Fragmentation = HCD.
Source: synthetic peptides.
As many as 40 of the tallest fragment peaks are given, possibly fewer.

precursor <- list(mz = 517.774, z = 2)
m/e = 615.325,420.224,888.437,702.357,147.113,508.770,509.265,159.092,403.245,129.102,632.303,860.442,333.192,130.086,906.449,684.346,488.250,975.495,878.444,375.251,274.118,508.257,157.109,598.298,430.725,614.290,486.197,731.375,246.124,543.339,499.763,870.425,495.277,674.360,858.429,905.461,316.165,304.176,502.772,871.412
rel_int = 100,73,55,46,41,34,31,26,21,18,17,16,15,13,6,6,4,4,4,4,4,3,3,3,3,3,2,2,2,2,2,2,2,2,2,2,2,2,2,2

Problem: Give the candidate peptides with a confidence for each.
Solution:
1) RFVPDSWK - 0.99

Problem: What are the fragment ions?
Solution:
mz,ion
129.102,y1-H2O
130.086,y1-NH3
147.113,y1
159.092,imm. W
246.124,internal SW-CO
274.118,internal SW
304.176,b2
316.165,y2-NH3
333.192,y2
375.251,a3
403.245,b3
420.224,y3
486.197,internal PDSW
508.770,p-H2O 2+
509.265,p-NH3 2+
598.298,b5-NH3
614.290,y5-H2O
615.325,b5
632.303,y5
674.360,a6
684.346,b6-H2O
702.357,b6
731.375,y6
860.442,a7
870.425,b7-H2O
871.412,b7-NH3
878.444,y7
888.437,b7

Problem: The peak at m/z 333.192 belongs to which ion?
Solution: The m/z 333.192 peak is y2, meaning the last 2 residues (WK), charge 1+.

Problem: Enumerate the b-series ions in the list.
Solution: b2, b3, b5, b6 and b7.